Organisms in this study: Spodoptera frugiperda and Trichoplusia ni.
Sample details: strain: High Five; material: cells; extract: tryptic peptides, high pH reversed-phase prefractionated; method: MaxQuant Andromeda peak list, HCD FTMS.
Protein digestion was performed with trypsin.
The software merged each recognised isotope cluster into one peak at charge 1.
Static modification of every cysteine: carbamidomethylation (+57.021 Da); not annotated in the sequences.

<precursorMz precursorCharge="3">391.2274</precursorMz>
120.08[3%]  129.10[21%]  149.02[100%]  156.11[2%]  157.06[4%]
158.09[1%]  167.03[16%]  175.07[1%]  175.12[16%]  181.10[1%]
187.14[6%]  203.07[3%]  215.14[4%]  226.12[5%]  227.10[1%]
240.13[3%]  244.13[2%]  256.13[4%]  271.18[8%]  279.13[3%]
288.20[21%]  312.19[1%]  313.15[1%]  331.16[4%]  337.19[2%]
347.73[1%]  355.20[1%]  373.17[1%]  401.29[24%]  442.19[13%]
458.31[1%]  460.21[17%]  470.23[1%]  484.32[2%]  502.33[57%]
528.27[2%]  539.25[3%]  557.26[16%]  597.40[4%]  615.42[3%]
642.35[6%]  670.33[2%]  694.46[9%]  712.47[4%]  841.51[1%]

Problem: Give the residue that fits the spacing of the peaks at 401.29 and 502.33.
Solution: Gap 101.04: threonine (T), residue mass 101.05.

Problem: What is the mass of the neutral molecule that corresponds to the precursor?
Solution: 1170.660 Da, found by subtracting 1.00728 from the m/z and multiplying the difference by 3.

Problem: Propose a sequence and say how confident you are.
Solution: SDKEPLTLLR (99%)

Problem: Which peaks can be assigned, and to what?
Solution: 158.09 = y(1)-NH3, 175.07 = a(2), 175.12 = y(1), 187.14 = int(LT-CO), 203.07 = b(2), 215.14 = int(LT), 227.10 = int(EP), 244.13 = int(DK), 271.18 = y(2)-NH3, 279.13 = b(5)²⁺, 288.20 = y(2), 312.19 = int(PLT), 313.15 = b(3)-H2O, 331.16 = b(3), 337.19 = int(KEP-H2O), 347.73 = y(6)-H2O²⁺, 355.20 = int(KEP), 373.17 = int(DKE), 401.29 = y(3), 442.19 = b(4)-H2O, 460.21 = b(4), 470.23 = int(DKEP), 484.32 = y(4)-H2O, 502.33 = y(4), 539.25 = b(5)-H2O, 557.26 = b(5), 597.40 = y(5)-H2O, 615.42 = y(5), 642.35 = a(6), 670.33 = b(6), 694.46 = y(6)-H2O, 712.47 = y(6), 841.51 = y(7)

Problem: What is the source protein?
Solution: Rab proteins geranylgeranyltransferase component A (LOC118263436, A0A9R0EGD4, Spodoptera frugiperda), residues 366 to 375; the same sequence is also encoded elsewhere (other genes: 2).

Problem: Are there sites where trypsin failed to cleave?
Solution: Yes: after K3 (1 in all).